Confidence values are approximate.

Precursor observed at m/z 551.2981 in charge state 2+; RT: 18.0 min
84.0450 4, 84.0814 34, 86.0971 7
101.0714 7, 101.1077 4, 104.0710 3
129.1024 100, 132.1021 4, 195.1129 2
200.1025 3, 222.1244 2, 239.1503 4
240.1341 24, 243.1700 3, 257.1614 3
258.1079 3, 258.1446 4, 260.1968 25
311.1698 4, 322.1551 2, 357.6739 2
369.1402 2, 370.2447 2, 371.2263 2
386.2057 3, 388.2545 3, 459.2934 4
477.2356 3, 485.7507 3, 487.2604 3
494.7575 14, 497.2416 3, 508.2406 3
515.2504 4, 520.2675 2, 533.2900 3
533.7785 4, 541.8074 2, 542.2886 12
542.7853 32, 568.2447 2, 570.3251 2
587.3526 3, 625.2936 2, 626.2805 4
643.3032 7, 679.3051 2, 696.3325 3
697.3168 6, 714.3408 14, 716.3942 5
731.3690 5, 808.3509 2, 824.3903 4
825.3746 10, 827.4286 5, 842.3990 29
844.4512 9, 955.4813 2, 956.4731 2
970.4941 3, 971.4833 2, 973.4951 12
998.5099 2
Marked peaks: y1 +L = 132.10, y2 +K = 260.20, y3 +Q = 388.25, y4 +A = 459.29, y5 +Q = 587.35, y6 +E = 716.39, y7 +Q = 844.45, y8 +E = 973.50, b2 +KE = 258.14, b3 +Q = 386.21, b4 +E = 515.25, b5 +Q = 643.30, b5^2 = 322.16, b6 +A = 714.34, b6^2 = 357.67, b7 +Q = 842.40, b8 +K = 970.49, b8^2 = 485.75, y2-NH3 = 243.17, y3-H2O = 370.24, y3-NH3 = 371.23, y5-NH3 = 570.33, y7-NH3 = 827.43, y8-H2O = 955.48, y8-NH3 = 956.47, b2-H2O = 240.13, b5-H2O = 625.29, b5-NH3 = 626.28, b6-H2O = 696.33, b6-NH3 = 697.32, b7-H2O = 824.39, b7-NH3 = 825.37, b8-NH3^2 = 477.24, a1 = 101.11, prec-H2O^2 = 542.29, prec-NH3^2 = 542.79, internal-QA = 200.10, internal-QK = 257.16, internal-EQ = 258.11, imm E-H2O = 84.05, imm K-NH3 = 84.08, imm L/I = 86.10, imm Q = 101.07
Leading candidate: KEQEQAQKL
Confidence: very high, 99%
Not ruled out: none in contention
PTMs: none
Monoisotopic mass: 1100.5826 Da
Precursor mass error: -0.9 ppm
Explained intensity: 66%
Bonds covered: 8 of 8
Source protein: SCY1-like protein 2 (SCYL2, Q6P3W7)
Observed mass: 1100.582 Da
Residues whose order the peaks leave open: none

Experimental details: organism=Homo sapiens. The sample: strain: HMy2.C1R transfected with HLA-B*40:02; material: B lymphoblastoid cells; extract: HLA class I-bound peptides (W6/32 immunoaffinity, acid elution). Keep in mind that nobody digested this sample with a protease before measuring it. Instrument: Q Exactive, HCD.